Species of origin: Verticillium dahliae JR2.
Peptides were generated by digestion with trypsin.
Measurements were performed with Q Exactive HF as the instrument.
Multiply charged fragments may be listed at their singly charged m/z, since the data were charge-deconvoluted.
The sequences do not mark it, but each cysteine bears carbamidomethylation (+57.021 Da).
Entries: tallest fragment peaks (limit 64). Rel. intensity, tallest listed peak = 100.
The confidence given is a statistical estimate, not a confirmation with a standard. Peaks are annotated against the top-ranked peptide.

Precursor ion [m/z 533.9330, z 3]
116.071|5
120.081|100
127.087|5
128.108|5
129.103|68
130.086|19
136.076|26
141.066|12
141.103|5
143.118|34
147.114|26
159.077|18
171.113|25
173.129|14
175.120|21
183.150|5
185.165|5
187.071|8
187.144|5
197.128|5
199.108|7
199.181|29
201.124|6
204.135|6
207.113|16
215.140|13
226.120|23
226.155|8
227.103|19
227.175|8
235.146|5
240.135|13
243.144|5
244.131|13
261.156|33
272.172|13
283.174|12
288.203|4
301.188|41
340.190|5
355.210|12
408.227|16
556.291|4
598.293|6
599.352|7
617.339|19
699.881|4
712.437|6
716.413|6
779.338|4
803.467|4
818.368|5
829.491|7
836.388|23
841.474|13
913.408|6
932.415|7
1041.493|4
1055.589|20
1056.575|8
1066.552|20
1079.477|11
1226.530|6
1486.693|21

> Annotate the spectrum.
147.114 [y1+]; 261.156 [y2+]; 408.227 [y3+]; 913.408 [y7+]; 1041.493 [y8+]; 598.293 [y10++]; 1486.693 [y13+]; 171.113 [b2+]; 129.103 [y1-H2O+]; 130.086 [y1-NH3+]; 243.144 [y2-H2O+]; 244.131 [y2-NH3+]; 240.135 [b3-H2O+]; 143.118 [a2+]; 120.081 [immonium F]

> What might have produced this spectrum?
IGSFGPKEDNFFNK (confidence 0.99)

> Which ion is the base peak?
It is immonium F at m/z 120.081: the immonium ion of phenylalanine.